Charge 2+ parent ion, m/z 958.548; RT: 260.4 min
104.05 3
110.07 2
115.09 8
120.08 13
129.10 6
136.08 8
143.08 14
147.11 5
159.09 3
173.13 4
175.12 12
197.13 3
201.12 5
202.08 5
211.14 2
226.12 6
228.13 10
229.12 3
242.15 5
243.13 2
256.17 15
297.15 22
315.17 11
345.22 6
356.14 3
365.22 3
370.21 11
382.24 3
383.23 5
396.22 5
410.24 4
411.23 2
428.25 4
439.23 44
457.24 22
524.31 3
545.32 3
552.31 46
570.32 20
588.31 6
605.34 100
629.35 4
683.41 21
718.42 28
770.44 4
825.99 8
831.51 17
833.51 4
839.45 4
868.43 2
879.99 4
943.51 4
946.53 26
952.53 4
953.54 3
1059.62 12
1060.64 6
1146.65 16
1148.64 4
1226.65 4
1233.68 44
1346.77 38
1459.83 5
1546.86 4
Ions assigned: 175.12 [y1] | 345.22 [y3] | 605.34 [y5] | 718.42 [y6] | 831.51 [y7] | 946.53 [y8] | 1059.62 [y9] | 1146.65 [y10] | 1233.68 [y11] | 1346.77 [y12] | 143.08 [b1] | 256.17 [b2] | 370.21 [b3] | 457.24 [b4] | 570.32 [b5] | 683.41 [b6] | 770.44 [b7] | 588.31 [y5-NH3] | 439.23 [b4-H2O] | 552.31 [b5-H2O] | 115.09 [a1] | 173.13 [int. SI-CO] | 201.12 [int. SI] | 202.08 [int. NS] | 211.14 [int. LP] | 228.13 [int. LN] | 229.12 [int. LD] | 297.15 [int. LNS-H2O] | 315.17 [int. LNS] | 428.25 [int. LNSI] | 136.08 [Imm-Y]
Leading candidate: (+43.01)-VLNSIISSLDLLPYGLR, 99%
Chemical formula: C87H146N22O26
Calculated monoisotopic mass: 1915.0779 Da
Intensity explained: 81%
Bond coverage: 14 of 16
Organism: Homo sapiens
Precursor neutral mass: 1915.081 Da
Order taken from the database: P13-Y14, G15-L16

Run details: Source organism: Homo sapiens. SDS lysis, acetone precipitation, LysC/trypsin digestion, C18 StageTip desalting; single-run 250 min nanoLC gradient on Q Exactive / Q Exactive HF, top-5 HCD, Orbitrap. Conditions of this sample: material: cell line; strain: KURAMOCHI. Peptides were generated by digestion with trypsin. The method of fragmentation was HCD.